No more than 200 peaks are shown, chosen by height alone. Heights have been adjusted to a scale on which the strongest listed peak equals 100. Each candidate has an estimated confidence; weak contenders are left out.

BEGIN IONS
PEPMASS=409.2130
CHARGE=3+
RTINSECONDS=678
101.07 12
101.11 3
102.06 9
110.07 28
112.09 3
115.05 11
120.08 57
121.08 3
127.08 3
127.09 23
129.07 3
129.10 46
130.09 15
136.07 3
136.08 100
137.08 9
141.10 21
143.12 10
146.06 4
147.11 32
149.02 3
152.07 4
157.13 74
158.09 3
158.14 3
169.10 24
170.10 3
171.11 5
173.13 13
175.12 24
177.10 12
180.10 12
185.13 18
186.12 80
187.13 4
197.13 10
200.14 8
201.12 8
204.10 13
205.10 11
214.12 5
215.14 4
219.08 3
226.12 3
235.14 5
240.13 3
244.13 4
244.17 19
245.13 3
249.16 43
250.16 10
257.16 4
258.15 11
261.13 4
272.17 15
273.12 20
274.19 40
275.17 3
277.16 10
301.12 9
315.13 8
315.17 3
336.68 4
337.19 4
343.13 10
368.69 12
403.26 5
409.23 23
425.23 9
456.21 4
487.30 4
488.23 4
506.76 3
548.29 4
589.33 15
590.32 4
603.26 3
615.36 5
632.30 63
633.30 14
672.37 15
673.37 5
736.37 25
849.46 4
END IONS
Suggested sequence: NVYIM[Oxidation]ADKQK
Match confidence: confident
Calculated mass: 1224.6173 Da; Mass error: -0.1 ppm; Share of listed intensity explained: 35%; Bond coverage: 7 of 9; Protein match: Green fluorescent protein (GFP, P42212); Position in protein: 149-158; Observed mass: 1224.617 Da; Cleavage: one end was not made by the enzyme
Fragment annotation:
* 101.07 = imm. Q
* 101.11 = imm. K
* 129.10 = y(1)-18
* 130.09 = y(1)-17
* 136.08 = imm. Y
* 137.08 = imm. Y iso1
* 147.11 = y(1)
* 186.12 = a(2)
* 187.13 = a(2) iso1
* 214.12 = b(2)
* 257.16 = y(2)-18
* 258.15 = y(2)-17
* 275.17 = y(2)
* 315.17 = internal-ADK
* 368.69 = y(6)^2
* 403.26 = y(3)
* 425.23 = y(7)^2
* 506.76 = y(8)^2
* 589.33 = y(5)
* 672.37 = y(6)-64
* 673.37 = y(6)-64 iso1
* 736.37 = y(6)
* 849.46 = y(7)

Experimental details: The material is from Homo sapiens. Sample details: strain: HEK293T; material: cell lysate; genotype: transient expression of GFP; treatment: GFP bait (control); medium: DMEM with 10% fetal bovine serum; extract: GFP-Trap pulldown. The digesting enzyme was trypsin. Precursors were fragmented using HCD; instrument: Orbitrap Fusion Lumos.